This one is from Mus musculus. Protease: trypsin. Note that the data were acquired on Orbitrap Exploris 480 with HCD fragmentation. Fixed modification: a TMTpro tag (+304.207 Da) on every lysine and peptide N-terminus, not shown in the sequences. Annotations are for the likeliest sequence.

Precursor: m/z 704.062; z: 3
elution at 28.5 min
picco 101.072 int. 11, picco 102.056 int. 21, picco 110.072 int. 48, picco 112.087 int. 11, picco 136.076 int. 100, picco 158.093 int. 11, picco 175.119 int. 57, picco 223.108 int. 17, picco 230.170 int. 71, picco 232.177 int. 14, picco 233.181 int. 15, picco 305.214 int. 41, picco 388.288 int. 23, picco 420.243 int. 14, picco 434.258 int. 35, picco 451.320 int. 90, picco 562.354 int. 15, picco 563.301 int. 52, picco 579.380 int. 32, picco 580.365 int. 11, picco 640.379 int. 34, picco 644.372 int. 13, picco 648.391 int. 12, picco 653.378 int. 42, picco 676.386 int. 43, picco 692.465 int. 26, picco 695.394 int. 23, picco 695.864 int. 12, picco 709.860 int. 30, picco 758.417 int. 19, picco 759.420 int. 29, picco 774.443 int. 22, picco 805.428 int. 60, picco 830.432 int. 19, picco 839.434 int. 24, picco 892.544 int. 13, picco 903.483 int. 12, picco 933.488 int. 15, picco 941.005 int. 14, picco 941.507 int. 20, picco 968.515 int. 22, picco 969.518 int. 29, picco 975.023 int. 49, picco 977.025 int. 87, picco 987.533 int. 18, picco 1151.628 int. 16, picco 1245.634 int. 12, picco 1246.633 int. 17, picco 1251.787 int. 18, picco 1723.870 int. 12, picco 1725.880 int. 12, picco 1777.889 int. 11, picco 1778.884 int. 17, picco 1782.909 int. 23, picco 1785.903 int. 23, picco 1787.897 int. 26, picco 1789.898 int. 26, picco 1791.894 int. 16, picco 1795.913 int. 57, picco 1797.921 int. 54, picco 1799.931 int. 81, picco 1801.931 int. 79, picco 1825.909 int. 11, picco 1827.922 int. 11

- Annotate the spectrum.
  - y1 +K, 451.320
- y2 +Q, 579.380
- y3 +L, 692.465
- y5 +AE, 892.544
- y8^2 +QRE, 653.378
- y10^2 +LE, 774.443
- b1 +E, 434.258
- b2 +E, 563.301
- b3 +L, 676.386
- b4 +E, 805.428
- b5 +Q, 933.488
- b9^2, 709.860
- b11^2 +LQ, 830.432
- y2-NH3, 562.354
- y8-H2O^2, 644.372
- a3, 648.391
- imm. Q, 101.072
- imm. E, 102.056
- imm. R-NH3, 112.087
- tag ion, 305.214

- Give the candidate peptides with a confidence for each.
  {"EELEQREAELQK": "99%"}